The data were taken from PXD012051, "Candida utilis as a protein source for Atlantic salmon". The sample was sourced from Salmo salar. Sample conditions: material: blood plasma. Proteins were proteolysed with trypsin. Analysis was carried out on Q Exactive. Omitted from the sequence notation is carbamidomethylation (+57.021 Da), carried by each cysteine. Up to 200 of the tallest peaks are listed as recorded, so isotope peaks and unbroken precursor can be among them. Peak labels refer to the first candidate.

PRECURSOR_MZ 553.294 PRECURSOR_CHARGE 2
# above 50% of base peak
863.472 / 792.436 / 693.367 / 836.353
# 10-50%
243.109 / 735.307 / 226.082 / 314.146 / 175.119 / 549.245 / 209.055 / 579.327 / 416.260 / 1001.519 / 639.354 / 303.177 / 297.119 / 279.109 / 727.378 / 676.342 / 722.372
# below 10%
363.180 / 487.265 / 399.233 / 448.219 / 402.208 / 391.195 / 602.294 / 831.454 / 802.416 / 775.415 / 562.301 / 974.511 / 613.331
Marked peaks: 175.119 y1; 226.082 b2-NH3; 243.109 b2; 297.119 b3-NH3; 303.177 y2; 314.146 b3; 391.195 NYI internal; 399.233 y3-NH3; 416.260 y3; 448.219 AVNY internal; 562.301 y4-NH3; 579.327 y4; 676.342 y5-NH3; 693.367 y5; 775.415 y6-NH3; 792.436 y6; 863.472 y7; 974.511 y8-NH3
Best match: NQAVNYIQR
Confidence: 0.99
Modifications: none
Chemical formula: C47H76N16O15
Calculated mass: 1104.5676 Da
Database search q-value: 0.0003
Source protein: Complement C3 isoform X1 (LOC106564830, A0A1S3L7F1)